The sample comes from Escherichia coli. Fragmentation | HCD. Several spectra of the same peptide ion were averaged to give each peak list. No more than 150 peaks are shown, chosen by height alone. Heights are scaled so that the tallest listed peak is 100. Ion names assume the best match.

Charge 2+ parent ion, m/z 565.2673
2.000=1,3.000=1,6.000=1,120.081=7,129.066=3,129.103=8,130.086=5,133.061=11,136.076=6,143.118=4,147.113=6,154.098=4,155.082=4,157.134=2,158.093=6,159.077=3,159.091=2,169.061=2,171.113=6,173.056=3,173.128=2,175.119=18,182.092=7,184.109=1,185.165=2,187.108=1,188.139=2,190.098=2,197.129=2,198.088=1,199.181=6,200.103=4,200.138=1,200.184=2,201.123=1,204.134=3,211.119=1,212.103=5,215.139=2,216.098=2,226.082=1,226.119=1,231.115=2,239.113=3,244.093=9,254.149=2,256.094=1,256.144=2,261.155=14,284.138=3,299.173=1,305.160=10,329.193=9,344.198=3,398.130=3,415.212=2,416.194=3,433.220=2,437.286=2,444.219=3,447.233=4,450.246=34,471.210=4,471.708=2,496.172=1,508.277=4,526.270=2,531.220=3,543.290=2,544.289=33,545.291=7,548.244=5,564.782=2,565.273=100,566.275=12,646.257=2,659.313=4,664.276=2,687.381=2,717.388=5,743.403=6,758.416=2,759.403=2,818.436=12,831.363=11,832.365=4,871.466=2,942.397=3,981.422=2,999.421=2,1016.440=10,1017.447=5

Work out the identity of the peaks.
129.10,y1-H2O
130.09,y1-NH3
143.12,a2
147.11,y1
159.09,immonium W
171.11,b2
187.11,y2-NH3
204.13,y2
261.16,y3
299.17,b3
447.23,y4
544.29,y5
545.29,y5 isotope
565.27,precursor^2
659.31,y6
831.36,y8
832.37,y8 isotope
942.40,y9-NH3
999.42,y10-NH3
1016.44,y10
1017.45,y10 isotope

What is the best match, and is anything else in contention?
IGQGDDPWGGK
P(correct): 99%

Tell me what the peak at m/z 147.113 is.
The peak at m/z 147.113 belongs to y1, i.e. the last residue (K), charge 1+.

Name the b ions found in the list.
b2 and b3.